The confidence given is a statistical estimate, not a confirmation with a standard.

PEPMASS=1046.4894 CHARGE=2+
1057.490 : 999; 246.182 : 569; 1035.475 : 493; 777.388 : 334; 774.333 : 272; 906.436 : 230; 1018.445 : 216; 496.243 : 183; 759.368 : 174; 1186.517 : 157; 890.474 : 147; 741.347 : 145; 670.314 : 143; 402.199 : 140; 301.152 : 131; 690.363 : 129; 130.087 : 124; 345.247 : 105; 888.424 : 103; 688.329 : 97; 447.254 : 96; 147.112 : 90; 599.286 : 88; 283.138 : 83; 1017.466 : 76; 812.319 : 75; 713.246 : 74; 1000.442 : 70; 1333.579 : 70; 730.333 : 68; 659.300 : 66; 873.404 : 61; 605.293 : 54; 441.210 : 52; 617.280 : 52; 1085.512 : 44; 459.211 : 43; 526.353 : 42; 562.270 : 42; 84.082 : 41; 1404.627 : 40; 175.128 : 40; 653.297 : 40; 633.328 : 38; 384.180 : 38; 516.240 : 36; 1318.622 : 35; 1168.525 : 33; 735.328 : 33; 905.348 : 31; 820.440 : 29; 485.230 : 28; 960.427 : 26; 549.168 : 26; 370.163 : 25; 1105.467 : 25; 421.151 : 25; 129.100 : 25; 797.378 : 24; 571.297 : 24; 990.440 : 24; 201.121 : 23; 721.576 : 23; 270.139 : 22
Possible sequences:
1. NSVTGGTAAFEPSVDYC(triox)VVK 90%
Mods: trioxidation on C17
Theoretical neutral mass: 2090.9467 Da
Explained intensity: 77%
Bond coverage: 17 of 19
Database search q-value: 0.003
Order taken from the database: N1-V3
Annotated peaks:
1057.490 : 999 = y9; 246.182 : 569 = y2; 1035.475 : 493 = b11; 777.388 : 334 = n/a; 774.333 : 272 = y6; 906.436 : 230 = b10; 1018.445 : 216 = b11-NH3; 496.243 : 183 = y4; 759.368 : 174 = b9; 1186.517 : 157 = y10; 890.474 : 147 = n/a; 741.347 : 145 = b9-H2O; 670.314 : 143 = b8-H2O; 402.199 : 140 = b4; 301.152 : 131 = b3; 690.363 : 129 = n/a; 130.087 : 124 = y1-NH3; 345.247 : 105 = y3; 888.424 : 103 = b10-H2O; 688.329 : 97 = b8; 447.254 : 96 = n/a; 147.112 : 90 = y1; 599.286 : 88 = b7-H2O; 283.138 : 83 = b3-H2O; 1017.466 : 76 = b11-H2O; 812.319 : 75 = n/a; 713.246 : 74 = PSVDYC(triox) internal; 1000.442 : 70 = n/a; 1333.579 : 70 = y11; 730.333 : 68 = n/a; 659.300 : 66 = y5; 873.404 : 61 = y7; 605.293 : 54 = n/a; 441.210 : 52 = b5-H2O; 617.280 : 52 = b7; 1085.512 : 44 = n/a; 459.211 : 43 = b5; 526.353 : 42 = n/a; 562.270 : 42 = n/a; 84.082 : 41 = imm. K-NH3; 1404.627 : 40 = y12; 175.128 : 40 = n/a; 653.297 : 40 = n/a; 633.328 : 38 = n/a; 384.180 : 38 = b4-H2O; 516.240 : 36 = b6; 1318.622 : 35 = b14; 1168.525 : 33 = y10-H2O; 735.328 : 33 = n/a; 905.348 : 31 = n/a; 820.440 : 29 = n/a; 485.230 : 28 = n/a; 960.427 : 26 = y8; 549.168 : 26 = n/a; 370.163 : 25 = n/a; 1105.467 : 25 = n/a; 421.151 : 25 = n/a; 129.100 : 25 = n/a; 797.378 : 24 = n/a; 571.297 : 24 = n/a; 990.440 : 24 = n/a; 201.121 : 23 = n/a; 721.576 : 23 = n/a; 270.139 : 22 = n/a

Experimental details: The origin of the sample is Homo sapiens. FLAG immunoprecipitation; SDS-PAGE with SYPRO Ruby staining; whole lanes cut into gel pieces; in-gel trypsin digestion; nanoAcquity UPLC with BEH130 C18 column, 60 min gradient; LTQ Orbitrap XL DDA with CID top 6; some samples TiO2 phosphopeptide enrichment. The protease here was trypsin. Fragmentation = CID.